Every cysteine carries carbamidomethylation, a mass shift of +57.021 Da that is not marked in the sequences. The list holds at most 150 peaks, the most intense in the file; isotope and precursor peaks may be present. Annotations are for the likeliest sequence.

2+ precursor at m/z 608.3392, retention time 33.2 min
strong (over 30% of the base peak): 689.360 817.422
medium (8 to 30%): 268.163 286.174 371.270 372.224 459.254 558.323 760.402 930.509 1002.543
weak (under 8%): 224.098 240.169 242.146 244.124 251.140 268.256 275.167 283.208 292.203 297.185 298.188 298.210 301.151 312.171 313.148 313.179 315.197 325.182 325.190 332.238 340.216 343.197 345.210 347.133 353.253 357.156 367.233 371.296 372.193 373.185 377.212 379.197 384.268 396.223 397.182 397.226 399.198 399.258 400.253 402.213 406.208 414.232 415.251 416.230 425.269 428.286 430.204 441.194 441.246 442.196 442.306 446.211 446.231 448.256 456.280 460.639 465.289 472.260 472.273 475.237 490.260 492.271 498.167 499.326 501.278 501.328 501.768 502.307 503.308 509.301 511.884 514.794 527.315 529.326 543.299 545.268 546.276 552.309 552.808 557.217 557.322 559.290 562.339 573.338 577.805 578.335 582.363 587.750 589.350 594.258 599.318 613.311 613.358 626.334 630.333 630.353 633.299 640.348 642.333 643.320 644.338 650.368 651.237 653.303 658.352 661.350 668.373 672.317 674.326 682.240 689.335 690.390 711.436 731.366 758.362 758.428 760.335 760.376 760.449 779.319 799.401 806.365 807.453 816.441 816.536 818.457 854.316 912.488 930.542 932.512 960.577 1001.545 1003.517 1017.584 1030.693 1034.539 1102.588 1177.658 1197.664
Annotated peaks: 275.167: y_3 +GAK, 372.224: y_4 +P, 459.254: y_5 +S, 558.323: y_6 +V, 689.360: y_7 +M, 760.402: y_8 +A, 817.422: y_9 +G, 930.509: y_10 +L, 1001.545: y_11 +A, 501.278: y_11 2+, 1102.588: y_12 +T, 286.174: b_3 +LTA, 399.258: b_4 +L, 456.280: b_5 +G, 527.315: b_6 +A, 658.352: b_7 +M, 441.246: y_5-H2O, 372.193: y_8-NH3 2+, 799.401: y_9-H2O, 912.488: y_10-H2O, 492.271: y_11-H2O 2+, 268.163: b_3-H2O, 509.301: b_6-H2O, 640.348: b_7-H2O, 428.286: a_5, 313.148: int SPGA, 343.197: int TALG
Candidate: LTALGAMVSPGAK (very high, 99%)
Mods: none; Chemical formula: C53H94N14O16S; Explained intensity: 59%; Peptide ends: one end was not made by the enzyme; Order taken from the database: G11-K13

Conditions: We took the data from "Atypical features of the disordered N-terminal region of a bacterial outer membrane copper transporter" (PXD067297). The sample derives from Caulobacter vibrioides NA1000. Recorded for this sample: strain: NA1000; medium: PYE. Enzyme: trypsin. Acquisition was done on timsTOF Pro.